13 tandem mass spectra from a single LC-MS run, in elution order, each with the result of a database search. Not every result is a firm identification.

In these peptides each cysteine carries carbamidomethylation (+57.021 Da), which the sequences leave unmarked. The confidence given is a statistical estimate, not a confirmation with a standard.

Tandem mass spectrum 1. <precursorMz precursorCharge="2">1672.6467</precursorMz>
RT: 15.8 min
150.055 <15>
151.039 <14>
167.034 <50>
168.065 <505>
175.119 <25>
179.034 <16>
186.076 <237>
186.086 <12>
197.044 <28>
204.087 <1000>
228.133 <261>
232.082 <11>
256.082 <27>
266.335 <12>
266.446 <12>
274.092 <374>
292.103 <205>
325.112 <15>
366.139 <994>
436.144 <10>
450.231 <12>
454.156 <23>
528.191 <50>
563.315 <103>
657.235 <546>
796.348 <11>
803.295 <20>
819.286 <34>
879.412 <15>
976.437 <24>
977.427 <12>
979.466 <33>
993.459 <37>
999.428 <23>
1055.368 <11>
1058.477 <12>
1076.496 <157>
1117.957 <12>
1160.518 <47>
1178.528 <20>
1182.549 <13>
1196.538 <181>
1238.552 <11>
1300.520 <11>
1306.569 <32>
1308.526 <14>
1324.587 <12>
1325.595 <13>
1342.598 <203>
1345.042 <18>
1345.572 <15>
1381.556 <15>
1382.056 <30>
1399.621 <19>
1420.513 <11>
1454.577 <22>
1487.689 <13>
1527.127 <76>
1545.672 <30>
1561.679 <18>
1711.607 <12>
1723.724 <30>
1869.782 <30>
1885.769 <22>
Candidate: N[+2350.8304]NSDISSTR [90%]
Precursor error: -1.1 ppm; Cleavages seen: 4 of 8; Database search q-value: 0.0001
What each peak is: 168.065 oxonium HexNAc-2H2O, 175.119 y_1, 186.076 oxonium HexNAc-H2O, 204.087 oxonium HexNAc, 274.092 oxonium NeuAc-H2O, 292.103 oxonium NeuAc, 366.139 oxonium HexHexNAc, 450.231 y_4, 528.191 oxonium Hex2HexNAc, 563.315 y_5, 657.235 oxonium HexHexNAcNeuAc, 879.412 y_8, 993.459 Y0, 1196.538 Y1, 1342.598 Y1+Fuc, 1399.621 Y2, 1545.672 Y2+Fuc, 1561.679 Y3, 1723.724 Y4, 1885.769 Y5

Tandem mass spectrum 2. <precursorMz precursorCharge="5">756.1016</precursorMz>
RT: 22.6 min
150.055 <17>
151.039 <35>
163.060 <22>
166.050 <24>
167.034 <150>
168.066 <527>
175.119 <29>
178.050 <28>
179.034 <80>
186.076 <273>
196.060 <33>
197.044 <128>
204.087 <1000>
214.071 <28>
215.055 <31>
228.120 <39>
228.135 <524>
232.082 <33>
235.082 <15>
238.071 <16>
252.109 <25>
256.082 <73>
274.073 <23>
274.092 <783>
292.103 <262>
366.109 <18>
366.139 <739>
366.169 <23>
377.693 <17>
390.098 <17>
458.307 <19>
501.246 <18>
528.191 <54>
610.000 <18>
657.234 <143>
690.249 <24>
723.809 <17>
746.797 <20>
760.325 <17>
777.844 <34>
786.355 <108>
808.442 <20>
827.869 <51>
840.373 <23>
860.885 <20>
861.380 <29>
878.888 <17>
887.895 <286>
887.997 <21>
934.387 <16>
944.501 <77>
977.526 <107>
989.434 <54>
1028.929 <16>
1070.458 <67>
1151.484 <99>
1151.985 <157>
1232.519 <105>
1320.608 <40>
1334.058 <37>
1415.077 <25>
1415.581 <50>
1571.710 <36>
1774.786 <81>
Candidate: N[+2204.7724]HSCEPCQTLAVR [90%]
Precursor error: +0.3 ppm; Cleavages seen: 4 of 12; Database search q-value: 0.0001
What each peak is: 168.066 oxonium HexNAc-2H2O, 175.119 y_1, 186.076 oxonium HexNAc-H2O, 204.087 oxonium HexNAc, 235.082 b_2-NH3, 252.109 b_2, 274.092 oxonium NeuAc-H2O, 292.103 oxonium NeuAc, 366.139 oxonium HexHexNAc, 458.307 y_4, 528.191 oxonium Hex2HexNAc, 657.234 oxonium HexHexNAcNeuAc, 786.355 Y0(2+), 887.895 Y1(2+), 944.501 y_8, 989.434 Y2(2+), 1070.458 Y3(2+), 1151.484 Y4(2+), 1151.985 Y4(2+)+i, 1232.519 Y5(2+), 1320.608 y_11, 1571.710 Y0, 1774.786 Y1

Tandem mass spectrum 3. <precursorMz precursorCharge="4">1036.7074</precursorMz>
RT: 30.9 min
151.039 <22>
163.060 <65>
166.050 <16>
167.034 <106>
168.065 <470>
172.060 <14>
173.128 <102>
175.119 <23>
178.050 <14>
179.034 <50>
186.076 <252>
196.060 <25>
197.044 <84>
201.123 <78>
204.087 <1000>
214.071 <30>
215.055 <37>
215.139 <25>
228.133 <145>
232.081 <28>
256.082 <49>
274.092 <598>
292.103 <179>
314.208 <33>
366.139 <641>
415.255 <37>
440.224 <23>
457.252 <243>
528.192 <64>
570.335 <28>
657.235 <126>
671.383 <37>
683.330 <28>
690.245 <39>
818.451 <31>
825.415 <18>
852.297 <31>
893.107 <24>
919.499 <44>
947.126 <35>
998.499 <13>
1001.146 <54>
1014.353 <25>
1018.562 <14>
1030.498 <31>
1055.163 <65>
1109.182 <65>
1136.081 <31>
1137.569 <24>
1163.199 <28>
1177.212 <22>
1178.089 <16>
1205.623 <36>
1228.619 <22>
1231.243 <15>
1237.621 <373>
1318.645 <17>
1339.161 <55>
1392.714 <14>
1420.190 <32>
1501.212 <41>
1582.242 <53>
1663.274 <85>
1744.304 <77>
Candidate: TVLTPATNHM[+15.9949]GN[+1872.6505]VTFTIPANR [90%]
Precursor error: +0.5 ppm; Cleavages seen: 10 of 20; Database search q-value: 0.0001
What each peak is: 168.065 oxonium HexNAc-2H2O, 173.128 a_2, 175.119 y_1, 186.076 oxonium HexNAc-H2O, 201.123 b_2, 204.087 oxonium HexNAc, 215.139 internal LT, 274.092 oxonium NeuAc-H2O, 292.103 oxonium NeuAc, 314.208 b_3, 366.139 oxonium HexHexNAc, 415.255 b_4, 440.224 y_4-NH3, 457.252 y_4, 528.192 oxonium Hex2HexNAc, 570.335 y_5, 657.235 oxonium HexHexNAcNeuAc, 671.383 y_6, 818.451 y_7, 825.415 Y1(3+), 893.107 Y2(3+), 919.499 y_8, 947.126 Y3(3+), 1001.146 Y4(3+), 1018.562 y_9, 1055.163 Y5(3+), 1136.081 Y0(2+), 1237.621 Y1(2+), 1318.645 y_12-H2O, 1339.161 Y2(2+), 1420.190 Y3(2+), 1501.212 Y4(2+), 1582.242 Y5(2+)

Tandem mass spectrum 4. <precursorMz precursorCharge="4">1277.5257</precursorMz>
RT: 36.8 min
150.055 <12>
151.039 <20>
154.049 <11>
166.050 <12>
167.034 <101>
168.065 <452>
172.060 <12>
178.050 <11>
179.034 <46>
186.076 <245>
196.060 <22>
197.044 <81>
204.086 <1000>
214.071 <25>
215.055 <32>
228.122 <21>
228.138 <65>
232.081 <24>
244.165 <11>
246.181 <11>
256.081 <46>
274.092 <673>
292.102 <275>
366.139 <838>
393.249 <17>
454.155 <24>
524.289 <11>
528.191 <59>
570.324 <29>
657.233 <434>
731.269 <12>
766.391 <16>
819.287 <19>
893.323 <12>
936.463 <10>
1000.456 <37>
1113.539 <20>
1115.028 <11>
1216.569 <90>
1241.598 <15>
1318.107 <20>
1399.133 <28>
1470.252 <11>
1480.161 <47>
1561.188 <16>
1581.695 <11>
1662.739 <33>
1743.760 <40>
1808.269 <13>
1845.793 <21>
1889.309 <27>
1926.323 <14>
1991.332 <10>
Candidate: TLNQSSDELQLSM[+15.9949]GNAMFVK, glycosylated (about 2878 Da of glycan, composition uncertain) [90%]
What each peak is: 168.065 oxonium HexNAc-2H2O, 186.076 oxonium HexNAc-H2O, 204.086 oxonium HexNAc, 246.181 y_2, 274.092 oxonium NeuAc-H2O, 292.102 oxonium NeuAc, 366.139 oxonium HexHexNAc, 393.249 y_3, 524.289 y_4, 528.191 oxonium Hex2HexNAc, 657.233 oxonium HexHexNAcNeuAc, 766.391 y_7, 936.463 y_9-CH4SO, 1000.456 y_9, 1113.539 y_10, 1115.028 Y0(2+), 1216.569 Y1(2+), 1241.598 y_11, 1318.107 Y2(2+), 1399.133 Y3(2+), 1480.161 Y4(2+), 1561.188 Y5(2+)

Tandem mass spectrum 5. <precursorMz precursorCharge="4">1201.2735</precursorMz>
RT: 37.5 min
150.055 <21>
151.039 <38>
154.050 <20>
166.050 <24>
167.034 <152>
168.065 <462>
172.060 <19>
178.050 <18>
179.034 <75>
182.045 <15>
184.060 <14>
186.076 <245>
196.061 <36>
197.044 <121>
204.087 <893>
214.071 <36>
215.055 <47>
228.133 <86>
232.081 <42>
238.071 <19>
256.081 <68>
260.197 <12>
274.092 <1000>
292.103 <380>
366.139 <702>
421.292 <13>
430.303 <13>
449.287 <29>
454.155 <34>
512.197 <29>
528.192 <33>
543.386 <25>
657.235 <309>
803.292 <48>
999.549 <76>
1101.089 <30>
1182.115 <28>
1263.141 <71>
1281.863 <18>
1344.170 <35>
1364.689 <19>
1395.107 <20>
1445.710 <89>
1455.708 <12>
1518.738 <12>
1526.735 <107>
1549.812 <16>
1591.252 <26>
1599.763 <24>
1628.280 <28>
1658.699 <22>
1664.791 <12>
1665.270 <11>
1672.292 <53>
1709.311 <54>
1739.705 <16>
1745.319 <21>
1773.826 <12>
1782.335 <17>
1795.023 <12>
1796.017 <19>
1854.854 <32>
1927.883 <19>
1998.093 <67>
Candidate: VVLHPN[+3007.0580]YSQVDIGLIK [90%]
Precursor error: +0.6 ppm; Cleavages seen: 4 of 15; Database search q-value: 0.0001
What each peak is: 168.065 oxonium HexNAc-2H2O, 186.076 oxonium HexNAc-H2O, 204.087 oxonium HexNAc, 228.133 internal QV, 260.197 y_2, 274.092 oxonium NeuAc-H2O, 292.103 oxonium NeuAc, 366.139 oxonium HexHexNAc, 421.292 a_4, 430.303 y_4, 449.287 b_4, 512.197 oxonium HexHexNAcFuc, 528.192 oxonium Hex2HexNAc, 543.386 y_5, 657.235 oxonium HexHexNAcNeuAc, 999.549 Y1(2+), 1101.089 Y2(2+), 1182.115 Y3(2+), 1263.141 Y4(2+), 1344.170 Y5(2+), 1795.023 Y0, 1796.017 Y0+i, 1998.093 Y1

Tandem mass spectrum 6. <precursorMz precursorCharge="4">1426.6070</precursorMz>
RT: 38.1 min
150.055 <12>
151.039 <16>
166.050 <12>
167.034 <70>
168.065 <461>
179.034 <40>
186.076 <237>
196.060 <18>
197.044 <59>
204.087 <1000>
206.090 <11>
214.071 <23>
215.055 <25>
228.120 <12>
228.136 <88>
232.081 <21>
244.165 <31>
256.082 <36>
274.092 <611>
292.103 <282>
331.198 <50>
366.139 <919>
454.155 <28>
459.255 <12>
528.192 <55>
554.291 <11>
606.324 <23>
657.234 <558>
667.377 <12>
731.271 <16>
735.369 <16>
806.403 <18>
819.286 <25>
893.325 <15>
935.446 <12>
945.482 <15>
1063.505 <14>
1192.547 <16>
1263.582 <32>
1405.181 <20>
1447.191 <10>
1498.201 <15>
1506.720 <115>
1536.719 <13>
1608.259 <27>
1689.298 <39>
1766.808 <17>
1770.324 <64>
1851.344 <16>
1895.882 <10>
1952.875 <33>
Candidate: LPTQNITFQTESSVAEQEAEFQSPK plus an N-glycan near 2894 Da; its composition is open [90%]
What each peak is: 168.065 oxonium HexNAc-2H2O, 186.076 oxonium HexNAc-H2O, 204.087 oxonium HexNAc, 228.136 internal NI, 244.165 y_2, 274.092 oxonium NeuAc-H2O, 292.103 oxonium NeuAc, 331.198 y_3, 366.139 oxonium HexHexNAc, 459.255 y_4, 528.192 oxonium Hex2HexNAc, 554.291 b_5, 606.324 y_5, 657.234 oxonium HexHexNAcNeuAc, 667.377 b_6, 735.369 y_6, 806.403 y_7, 935.446 y_8, 1063.505 y_9, 1192.547 y_10, 1263.582 y_11, 1405.181 Y0(2+), 1506.720 Y1(2+), 1536.719 y_14, 1608.259 Y2(2+), 1689.298 Y3(2+), 1766.808 y_16, 1770.324 Y4(2+), 1851.344 Y5(2+)

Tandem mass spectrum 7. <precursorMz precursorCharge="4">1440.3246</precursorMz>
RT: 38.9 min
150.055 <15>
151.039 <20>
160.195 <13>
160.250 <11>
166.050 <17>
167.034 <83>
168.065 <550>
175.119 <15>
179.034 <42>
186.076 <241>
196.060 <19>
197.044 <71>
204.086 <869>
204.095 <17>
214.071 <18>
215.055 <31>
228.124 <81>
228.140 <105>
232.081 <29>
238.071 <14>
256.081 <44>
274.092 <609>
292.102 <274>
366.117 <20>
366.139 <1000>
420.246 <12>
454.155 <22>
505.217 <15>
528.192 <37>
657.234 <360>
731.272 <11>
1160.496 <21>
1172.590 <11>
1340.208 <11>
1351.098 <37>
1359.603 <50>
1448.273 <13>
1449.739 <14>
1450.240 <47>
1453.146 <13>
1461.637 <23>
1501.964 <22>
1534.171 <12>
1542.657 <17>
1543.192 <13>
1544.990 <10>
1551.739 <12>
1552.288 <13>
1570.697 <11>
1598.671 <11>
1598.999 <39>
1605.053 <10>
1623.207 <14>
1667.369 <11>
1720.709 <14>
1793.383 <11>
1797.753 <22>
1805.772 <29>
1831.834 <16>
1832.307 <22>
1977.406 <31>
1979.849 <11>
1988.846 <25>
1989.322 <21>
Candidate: no confident match

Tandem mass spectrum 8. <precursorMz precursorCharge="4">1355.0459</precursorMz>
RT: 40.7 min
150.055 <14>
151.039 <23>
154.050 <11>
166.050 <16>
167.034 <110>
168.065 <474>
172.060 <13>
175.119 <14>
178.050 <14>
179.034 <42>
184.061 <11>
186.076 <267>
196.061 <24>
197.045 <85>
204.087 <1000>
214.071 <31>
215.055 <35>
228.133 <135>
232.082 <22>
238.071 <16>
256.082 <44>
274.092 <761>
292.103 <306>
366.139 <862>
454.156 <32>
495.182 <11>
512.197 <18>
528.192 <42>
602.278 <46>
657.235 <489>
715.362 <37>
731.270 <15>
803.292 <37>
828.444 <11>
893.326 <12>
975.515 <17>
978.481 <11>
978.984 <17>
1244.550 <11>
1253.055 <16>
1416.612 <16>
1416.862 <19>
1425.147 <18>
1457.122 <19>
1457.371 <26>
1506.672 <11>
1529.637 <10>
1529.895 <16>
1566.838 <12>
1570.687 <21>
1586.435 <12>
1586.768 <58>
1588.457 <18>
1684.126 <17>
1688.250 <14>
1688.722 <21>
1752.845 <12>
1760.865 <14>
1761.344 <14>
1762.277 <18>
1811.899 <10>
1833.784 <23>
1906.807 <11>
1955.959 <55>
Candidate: not identified

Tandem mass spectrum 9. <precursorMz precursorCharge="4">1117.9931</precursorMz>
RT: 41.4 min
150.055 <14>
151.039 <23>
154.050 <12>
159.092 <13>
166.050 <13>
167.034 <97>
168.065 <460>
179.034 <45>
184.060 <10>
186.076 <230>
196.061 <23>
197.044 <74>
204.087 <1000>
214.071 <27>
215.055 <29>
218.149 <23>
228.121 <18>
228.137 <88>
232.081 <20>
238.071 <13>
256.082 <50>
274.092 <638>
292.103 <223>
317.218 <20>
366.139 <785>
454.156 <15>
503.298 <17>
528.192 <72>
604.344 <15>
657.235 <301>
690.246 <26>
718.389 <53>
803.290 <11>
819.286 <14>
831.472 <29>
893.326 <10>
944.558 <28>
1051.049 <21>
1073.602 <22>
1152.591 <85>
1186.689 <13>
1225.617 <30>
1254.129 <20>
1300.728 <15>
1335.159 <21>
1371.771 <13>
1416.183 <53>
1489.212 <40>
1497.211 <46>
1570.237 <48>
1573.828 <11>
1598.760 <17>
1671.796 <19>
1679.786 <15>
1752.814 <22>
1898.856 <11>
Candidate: VLSNNSDANLELINTWVAK carrying about 2368 Da of N-glycan of unsettled composition [90%]
What each peak is: 159.092 imm W, 168.065 oxonium HexNAc-2H2O, 186.076 oxonium HexNAc-H2O, 204.087 oxonium HexNAc, 218.149 y_2, 274.092 oxonium NeuAc-H2O, 292.103 oxonium NeuAc, 317.218 y_3, 366.139 oxonium HexHexNAc, 503.298 y_4, 528.192 oxonium Hex2HexNAc, 604.344 y_5, 657.235 oxonium HexHexNAcNeuAc, 718.389 y_6, 831.472 y_7, 944.558 y_8, 1051.049 Y0(2+), 1073.602 y_9, 1152.591 Y1(2+), 1186.689 y_10, 1225.617 Y1+Fuc(2+), 1254.129 Y2(2+), 1300.728 y_11, 1335.159 Y3(2+), 1371.771 y_12, 1416.183 Y4(2+), 1497.211 Y5(2+), 1573.828 y_14

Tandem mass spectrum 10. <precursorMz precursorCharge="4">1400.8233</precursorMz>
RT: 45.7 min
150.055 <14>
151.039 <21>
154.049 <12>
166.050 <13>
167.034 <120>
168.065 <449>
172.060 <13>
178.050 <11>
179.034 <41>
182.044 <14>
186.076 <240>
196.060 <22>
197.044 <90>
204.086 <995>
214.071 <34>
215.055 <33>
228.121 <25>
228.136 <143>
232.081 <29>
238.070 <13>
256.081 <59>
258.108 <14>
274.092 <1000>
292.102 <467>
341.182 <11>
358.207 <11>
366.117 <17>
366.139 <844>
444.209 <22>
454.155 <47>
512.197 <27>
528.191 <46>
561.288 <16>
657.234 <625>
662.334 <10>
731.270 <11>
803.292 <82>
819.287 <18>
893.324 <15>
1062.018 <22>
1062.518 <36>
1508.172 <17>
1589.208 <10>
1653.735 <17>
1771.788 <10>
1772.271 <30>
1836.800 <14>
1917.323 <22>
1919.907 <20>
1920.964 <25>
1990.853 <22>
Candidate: unidentified

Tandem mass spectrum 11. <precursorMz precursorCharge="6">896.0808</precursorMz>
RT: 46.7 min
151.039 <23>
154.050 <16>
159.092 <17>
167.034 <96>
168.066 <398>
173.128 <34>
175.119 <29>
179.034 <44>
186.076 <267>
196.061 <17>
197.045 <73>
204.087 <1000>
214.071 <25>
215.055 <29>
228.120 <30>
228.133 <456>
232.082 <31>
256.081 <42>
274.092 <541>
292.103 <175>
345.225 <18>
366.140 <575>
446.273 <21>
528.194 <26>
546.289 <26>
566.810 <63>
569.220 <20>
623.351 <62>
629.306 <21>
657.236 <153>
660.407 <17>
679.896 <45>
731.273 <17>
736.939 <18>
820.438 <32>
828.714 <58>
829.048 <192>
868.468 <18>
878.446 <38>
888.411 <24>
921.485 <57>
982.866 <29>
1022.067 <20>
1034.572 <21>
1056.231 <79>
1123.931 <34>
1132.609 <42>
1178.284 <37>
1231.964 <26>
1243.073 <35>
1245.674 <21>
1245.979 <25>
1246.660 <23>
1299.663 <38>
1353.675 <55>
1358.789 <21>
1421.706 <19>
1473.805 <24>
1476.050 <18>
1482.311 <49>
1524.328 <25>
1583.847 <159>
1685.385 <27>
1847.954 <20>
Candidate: LSLHRPALEDLLLGSEAN[+2407.8518]LTCTLTGLR [90%]
Precursor error: -0.3 ppm; Cleavages seen: 10 of 26; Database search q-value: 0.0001
What each peak is: 168.066 oxonium HexNAc-2H2O, 173.128 a_2, 175.119 y_1, 186.076 oxonium HexNAc-H2O, 204.087 oxonium HexNAc, 228.133 internal NL, 274.092 oxonium NeuAc-H2O, 292.103 oxonium NeuAc, 345.225 y_3, 366.140 oxonium HexHexNAc, 446.273 y_4, 528.194 oxonium Hex2HexNAc, 566.810 b_10(2+), 623.351 b_11(2+), 657.236 oxonium HexHexNAcNeuAc, 660.407 y_6, 679.896 b_12(2+), 820.438 y_7, 921.485 y_8, 1022.067 b_19(2+), 1034.572 y_9, 1056.231 Y1(3+), 1123.931 Y2(3+), 1132.609 b_10, 1231.964 Y4(3+), 1358.789 b_12, 1482.311 Y0(2+), 1583.847 Y1(2+), 1685.385 Y2(2+)

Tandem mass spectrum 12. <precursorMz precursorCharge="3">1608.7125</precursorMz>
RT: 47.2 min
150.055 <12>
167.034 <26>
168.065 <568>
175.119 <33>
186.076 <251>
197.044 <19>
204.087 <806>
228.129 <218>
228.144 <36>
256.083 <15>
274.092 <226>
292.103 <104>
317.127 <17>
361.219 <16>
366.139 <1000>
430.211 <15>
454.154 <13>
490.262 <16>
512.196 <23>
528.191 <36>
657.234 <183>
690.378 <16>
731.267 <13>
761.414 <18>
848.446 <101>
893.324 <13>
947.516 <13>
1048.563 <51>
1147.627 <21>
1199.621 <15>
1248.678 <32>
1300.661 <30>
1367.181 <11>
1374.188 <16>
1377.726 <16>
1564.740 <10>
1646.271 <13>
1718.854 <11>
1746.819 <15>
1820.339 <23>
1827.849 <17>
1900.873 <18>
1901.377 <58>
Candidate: none found

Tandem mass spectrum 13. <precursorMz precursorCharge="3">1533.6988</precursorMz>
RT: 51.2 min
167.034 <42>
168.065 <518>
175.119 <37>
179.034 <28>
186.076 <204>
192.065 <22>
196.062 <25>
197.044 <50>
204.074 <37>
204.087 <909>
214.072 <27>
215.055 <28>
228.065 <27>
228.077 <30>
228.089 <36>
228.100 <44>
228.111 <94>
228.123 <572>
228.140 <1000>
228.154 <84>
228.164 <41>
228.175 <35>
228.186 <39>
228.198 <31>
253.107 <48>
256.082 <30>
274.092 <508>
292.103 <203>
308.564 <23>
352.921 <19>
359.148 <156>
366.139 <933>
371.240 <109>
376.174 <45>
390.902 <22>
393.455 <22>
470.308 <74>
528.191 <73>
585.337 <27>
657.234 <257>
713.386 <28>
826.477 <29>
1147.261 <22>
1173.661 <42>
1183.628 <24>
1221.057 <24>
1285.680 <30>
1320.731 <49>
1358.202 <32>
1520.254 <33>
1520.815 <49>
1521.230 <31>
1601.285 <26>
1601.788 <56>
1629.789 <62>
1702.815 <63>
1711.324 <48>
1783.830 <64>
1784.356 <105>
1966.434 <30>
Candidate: VSNQTLSLFFTVLQDVPVR carrying about 2434 Da of N-glycan of unsettled composition, taking the precursor as the M+2 isotope peak [90%]
What each peak is: 168.065 oxonium HexNAc-2H2O, 175.119 y_1, 186.076 oxonium HexNAc-H2O, 204.087 oxonium HexNAc, 274.092 oxonium NeuAc-H2O, 292.103 oxonium NeuAc, 366.139 oxonium HexHexNAc, 371.240 y_3, 470.308 y_4, 528.191 oxonium Hex2HexNAc, 585.337 y_5, 657.234 oxonium HexHexNAcNeuAc, 826.477 y_7, 1173.661 y_10, 1183.628 Y1(2+), 1320.731 y_11, 1358.202 Y2+Fuc(2+)

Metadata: Proteins were subjected to digestion with trypsin. The method of fragmentation was HCD.